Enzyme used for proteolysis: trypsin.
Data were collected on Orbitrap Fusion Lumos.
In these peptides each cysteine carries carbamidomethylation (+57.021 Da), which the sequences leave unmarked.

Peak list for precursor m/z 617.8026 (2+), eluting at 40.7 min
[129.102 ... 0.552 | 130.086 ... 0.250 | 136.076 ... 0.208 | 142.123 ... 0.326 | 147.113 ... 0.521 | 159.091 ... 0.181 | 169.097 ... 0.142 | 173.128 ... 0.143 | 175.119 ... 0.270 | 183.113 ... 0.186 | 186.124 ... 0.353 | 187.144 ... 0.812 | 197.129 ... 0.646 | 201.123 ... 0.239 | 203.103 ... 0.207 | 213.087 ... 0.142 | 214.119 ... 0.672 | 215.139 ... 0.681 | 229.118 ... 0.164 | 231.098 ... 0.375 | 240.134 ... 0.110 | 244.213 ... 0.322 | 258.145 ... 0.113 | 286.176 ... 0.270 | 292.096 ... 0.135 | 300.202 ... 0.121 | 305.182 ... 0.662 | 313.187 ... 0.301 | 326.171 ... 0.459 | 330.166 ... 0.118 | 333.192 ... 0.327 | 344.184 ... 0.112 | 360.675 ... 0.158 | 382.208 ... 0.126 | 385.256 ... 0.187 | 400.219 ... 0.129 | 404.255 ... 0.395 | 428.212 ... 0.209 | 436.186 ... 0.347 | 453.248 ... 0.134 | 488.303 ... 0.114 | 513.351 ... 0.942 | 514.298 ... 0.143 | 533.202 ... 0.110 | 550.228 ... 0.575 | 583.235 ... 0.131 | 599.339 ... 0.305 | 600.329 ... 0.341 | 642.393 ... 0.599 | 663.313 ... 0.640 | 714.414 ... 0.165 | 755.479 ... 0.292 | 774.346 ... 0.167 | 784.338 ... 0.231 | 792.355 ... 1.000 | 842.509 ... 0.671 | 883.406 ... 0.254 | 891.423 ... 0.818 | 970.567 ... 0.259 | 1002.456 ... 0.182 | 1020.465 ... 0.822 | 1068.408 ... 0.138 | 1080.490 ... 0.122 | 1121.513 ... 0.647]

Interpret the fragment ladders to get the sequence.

Precursor neutral mass is 1233.591 Da (m/z 617.8026, charge state 2+).

In the y series, reading runs from the C-terminus and begins at water plus a proton (19.018):
y1 147.113: +128.095 = K
y3 436.186: +289.073 = perhaps C(+57.02) + E (order unknown)
y4 550.228: +114.042 = N
y5 663.313: +113.085 = L/I
y6 792.355: +129.042 = E
y7 891.423: +99.068 = V
y8 1020.465: +129.042 = E
y9 1121.513: +101.048 = T
Beyond the last y ion, up to the whole peptide (MH+): 113.08 = L/I

We read the b series from the N-terminus, starting from a proton (1.007):
b2 215.139: +214.132 = perhaps L/I + T (order unknown)
b3 344.184: +129.045 = E

Reading, N- to C-terminus: LTEVELN<289.073>K (unresolved stretches are given as masses). L stands for leucine or isoleucine, which have the same mass.

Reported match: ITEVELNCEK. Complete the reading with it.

C(cam)E accounts for the 289.073 gap (calc. 289.073).
Its calculated mass is 1233.591 Da, and the precursor gives 1233.591.

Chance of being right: 99%
Matched peaks:
  147.113 y1
  436.186 y3
  550.228 y4
  663.313 y5
  792.355 y6
  891.423 y7
  1020.465 y8
  1121.513 y9
  215.139 b2
  344.184 b3
  129.102 y1-H2O
  130.086 y1-NH3
  258.145 y2-H2O
  533.202 y4-NH3
  774.346 y6-H2O
  1002.456 y8-H2O
  197.129 b2-H2O
  326.171 b3-H2O
  187.144 a2
  201.123 int(EV-CO)
  203.103 int(TE-CO)
  213.087 int(TE-H2O)
  229.118 int(EV)
  231.098 int(TE)
  330.166 int(TEV)
Probably co-isolated: SGM(ox)LQHNVQSIEPLRK [z=3] - b3 292.096, y4 513.351, y5 642.393, y6 755.479, b7 784.338, y7 842.509, b8 883.406, y8 970.567